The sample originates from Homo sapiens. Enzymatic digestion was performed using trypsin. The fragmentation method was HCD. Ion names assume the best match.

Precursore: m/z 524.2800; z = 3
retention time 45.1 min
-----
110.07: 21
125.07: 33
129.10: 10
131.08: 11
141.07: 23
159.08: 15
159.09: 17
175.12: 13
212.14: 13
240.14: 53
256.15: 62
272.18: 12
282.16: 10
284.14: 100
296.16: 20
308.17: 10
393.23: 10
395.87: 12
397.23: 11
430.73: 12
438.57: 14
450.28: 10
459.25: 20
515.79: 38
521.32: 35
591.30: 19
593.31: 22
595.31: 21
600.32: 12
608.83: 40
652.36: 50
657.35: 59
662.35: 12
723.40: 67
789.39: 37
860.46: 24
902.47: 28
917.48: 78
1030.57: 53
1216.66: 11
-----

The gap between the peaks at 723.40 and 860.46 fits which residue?
Gap of 137.06 observed, consistent with residue mass 137.06 for histidine (H).

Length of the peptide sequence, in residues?
It has 14 residues.

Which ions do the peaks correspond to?
- 450.28: y3 +FRK
- 521.32: y4 +A
- 652.36: y5 +M
- 723.40: y6 +A
- 860.46: y7 +H
- 430.73: y7++
- 917.48: y8 +G
- 459.25: y8++
- 1030.57: y9 +L
- 515.79: y9++
- 1216.66: y10 +W
- 608.83: y10++
- 657.35: y11++ +P
- 438.57: y11+++
- 159.08: b2 +GT
- 129.10: y1-H2O
- 600.32: y10-NH3++
- 141.07: b2-H2O
- 240.14: b3-H2O
- 131.08: a2
- 256.15: int(PW-CO)
- 284.14: int(PW)
- 308.17: int(LGH)
- 397.23: int(PWL)
- 591.30: int(PWLGH)
- 110.07: imm H
- 159.09: imm W

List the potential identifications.
GTVPWLGHAMAFRK - fairly high, 90%